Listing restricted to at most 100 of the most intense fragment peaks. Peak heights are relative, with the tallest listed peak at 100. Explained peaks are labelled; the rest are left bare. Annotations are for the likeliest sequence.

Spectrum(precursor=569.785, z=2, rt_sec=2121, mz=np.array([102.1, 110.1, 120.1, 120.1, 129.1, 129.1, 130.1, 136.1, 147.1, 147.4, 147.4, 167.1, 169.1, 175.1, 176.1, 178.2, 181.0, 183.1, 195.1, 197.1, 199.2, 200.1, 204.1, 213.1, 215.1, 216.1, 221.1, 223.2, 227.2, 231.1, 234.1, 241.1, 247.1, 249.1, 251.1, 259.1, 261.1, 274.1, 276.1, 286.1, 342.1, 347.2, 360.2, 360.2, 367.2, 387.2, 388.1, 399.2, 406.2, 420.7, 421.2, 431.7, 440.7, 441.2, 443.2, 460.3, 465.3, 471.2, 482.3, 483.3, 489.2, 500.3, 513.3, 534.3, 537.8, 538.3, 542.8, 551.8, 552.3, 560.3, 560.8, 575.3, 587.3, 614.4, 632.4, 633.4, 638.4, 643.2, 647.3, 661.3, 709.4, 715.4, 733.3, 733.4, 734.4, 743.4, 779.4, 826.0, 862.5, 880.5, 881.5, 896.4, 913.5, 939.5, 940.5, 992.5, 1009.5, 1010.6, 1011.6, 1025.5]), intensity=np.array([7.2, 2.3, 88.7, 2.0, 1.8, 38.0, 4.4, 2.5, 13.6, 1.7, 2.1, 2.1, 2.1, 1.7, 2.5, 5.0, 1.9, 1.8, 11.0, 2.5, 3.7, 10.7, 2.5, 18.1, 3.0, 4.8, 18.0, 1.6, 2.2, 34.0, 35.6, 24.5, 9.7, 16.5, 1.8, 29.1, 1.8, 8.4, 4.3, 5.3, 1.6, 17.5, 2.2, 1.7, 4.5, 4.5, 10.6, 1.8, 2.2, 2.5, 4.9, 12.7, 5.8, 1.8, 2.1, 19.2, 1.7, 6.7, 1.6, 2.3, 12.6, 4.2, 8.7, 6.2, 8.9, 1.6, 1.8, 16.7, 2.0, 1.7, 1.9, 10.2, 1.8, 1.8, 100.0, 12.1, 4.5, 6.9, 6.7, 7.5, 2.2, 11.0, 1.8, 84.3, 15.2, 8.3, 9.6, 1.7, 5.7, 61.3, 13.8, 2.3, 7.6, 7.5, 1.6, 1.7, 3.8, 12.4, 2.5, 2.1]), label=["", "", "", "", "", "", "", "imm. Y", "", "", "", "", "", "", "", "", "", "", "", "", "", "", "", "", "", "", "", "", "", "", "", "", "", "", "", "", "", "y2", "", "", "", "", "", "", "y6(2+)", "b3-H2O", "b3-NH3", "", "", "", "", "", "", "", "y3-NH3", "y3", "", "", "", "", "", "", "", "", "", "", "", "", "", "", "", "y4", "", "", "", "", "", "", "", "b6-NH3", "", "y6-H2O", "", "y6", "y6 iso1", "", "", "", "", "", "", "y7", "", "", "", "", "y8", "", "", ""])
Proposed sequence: QIYASDWVR picked at isotope +1 [70%] or Q[+0.9840]IYASDWVR [5%]
Deamidation and a 13C precursor both add about 1 Da.

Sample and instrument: The sample: run type: standard; material: synthetic tryptic peptide pool. Data were collected with HCD fragmentation on Orbitrap Fusion ETD. The fragment scans are low resolution (about ±0.5 m/z). Origin: chemical peptide synthesis.